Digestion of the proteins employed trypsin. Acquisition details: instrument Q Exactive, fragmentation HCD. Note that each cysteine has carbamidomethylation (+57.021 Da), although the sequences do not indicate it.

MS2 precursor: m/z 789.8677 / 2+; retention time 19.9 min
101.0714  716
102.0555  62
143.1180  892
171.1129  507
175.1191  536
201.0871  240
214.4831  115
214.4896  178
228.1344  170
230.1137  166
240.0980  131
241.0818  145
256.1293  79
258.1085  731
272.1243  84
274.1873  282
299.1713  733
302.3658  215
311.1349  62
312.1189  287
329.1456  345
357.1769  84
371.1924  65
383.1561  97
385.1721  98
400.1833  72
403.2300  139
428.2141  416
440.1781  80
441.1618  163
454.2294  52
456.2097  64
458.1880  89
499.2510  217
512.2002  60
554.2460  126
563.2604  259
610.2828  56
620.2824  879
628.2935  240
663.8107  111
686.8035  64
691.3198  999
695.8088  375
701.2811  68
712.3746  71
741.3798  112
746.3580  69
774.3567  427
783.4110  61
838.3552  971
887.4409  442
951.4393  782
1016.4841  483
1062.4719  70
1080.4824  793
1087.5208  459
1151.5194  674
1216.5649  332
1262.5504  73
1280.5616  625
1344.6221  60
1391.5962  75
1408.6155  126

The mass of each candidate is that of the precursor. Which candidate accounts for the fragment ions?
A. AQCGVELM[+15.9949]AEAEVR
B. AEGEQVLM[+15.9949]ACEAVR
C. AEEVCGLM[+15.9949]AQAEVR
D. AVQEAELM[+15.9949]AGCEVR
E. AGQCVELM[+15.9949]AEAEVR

Option D. Per candidate, the matched b and y ions number 3 for A, 4 for B, 4 for C, 18 for D and 3 for E.

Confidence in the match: almost certain
Identified fragments:
175.1191  y1+
274.1873  y2+
403.2300  y3+
563.2604  y4+
620.2824  y5+
691.3198  y6+
838.3552  y7+
951.4393  y8+
1080.4824  y9+
1151.5194  y10+
1280.5616  y11+
1408.6155  y12+
171.1129  b2+
299.1713  b3+
428.2141  b4+
499.2510  b5+
628.2935  b6+
741.3798  b7+
774.3567  y7-CH4SO+
887.4409  y8-CH4SO+
1016.4841  y9-CH4SO+
1062.4719  y9-H2O+
1087.5208  y10-CH4SO+
1216.5649  y11-CH4SO+
1262.5504  y11-H2O+
1344.6221  y12-CH4SO+
1391.5962  y12-NH3+
695.8088  y12-H2O++
610.2828  b6-H2O+
143.1180  a2+
201.0871  int. EA
228.1344  int. VQ
230.1137  int. QE-CO
240.0980  int. QE-H2O
258.1085  int. QE
311.1349  int. QEA-H2O
329.1456  int. QEA
357.1769  int. VQE
458.1880  int. QEAE
101.0714  imm(Q)
102.0555  imm(E)